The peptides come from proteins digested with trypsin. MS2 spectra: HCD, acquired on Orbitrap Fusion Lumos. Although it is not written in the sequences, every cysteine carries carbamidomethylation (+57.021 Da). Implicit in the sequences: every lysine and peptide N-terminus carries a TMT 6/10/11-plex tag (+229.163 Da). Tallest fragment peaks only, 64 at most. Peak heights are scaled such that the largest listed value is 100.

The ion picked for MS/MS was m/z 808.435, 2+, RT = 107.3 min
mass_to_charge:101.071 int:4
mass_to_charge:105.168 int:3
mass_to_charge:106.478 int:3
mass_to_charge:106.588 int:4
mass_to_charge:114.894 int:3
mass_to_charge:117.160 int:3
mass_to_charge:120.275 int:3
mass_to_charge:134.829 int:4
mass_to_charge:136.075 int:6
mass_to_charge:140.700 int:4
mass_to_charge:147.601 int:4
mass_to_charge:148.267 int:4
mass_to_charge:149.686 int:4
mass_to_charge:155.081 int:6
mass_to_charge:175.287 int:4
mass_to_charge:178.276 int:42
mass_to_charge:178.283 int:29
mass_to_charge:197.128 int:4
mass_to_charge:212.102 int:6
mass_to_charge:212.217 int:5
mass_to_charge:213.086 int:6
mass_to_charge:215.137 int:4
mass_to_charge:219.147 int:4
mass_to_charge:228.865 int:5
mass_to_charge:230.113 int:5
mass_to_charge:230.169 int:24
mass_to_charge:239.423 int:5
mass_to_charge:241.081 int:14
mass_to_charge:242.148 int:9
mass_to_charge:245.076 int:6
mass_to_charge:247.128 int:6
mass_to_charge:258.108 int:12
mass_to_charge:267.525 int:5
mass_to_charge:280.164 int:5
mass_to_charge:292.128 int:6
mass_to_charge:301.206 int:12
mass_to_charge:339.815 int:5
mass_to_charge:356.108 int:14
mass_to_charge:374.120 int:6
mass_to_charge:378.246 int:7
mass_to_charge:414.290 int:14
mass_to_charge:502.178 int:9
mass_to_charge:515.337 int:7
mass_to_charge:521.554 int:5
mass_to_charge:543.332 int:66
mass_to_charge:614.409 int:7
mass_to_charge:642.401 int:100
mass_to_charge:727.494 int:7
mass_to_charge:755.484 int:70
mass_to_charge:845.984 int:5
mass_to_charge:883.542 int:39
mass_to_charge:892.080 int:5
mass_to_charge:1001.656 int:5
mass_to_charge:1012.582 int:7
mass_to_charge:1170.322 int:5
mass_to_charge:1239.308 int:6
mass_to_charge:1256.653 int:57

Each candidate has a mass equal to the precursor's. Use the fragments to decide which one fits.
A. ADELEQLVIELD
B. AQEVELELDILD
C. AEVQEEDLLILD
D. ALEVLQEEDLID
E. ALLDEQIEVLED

D, which is ALEVLQEEDLID. Matched b and y ions: 2 for A, 3 for B, 3 for C, 9 for D and 4 for E.

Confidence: near certain, 99%
Labelled peaks: 247.13: y2, 301.21: b1, 414.29: b2, 543.33: b3, 642.40: b4, 755.48: b5, 883.54: b6, 1012.58: b7, 1256.65: b9, 515.34: a3, 614.41: a4, 727.49: a5, 230.11: int. QE-CO, 242.15: int. LQ, 245.08: int. ED, 258.11: int. QE, 356.11: int. EED-H2O, 374.12: int. EED, 502.18: int. QEED, 101.07: Imm-Q, 230.17: tag ion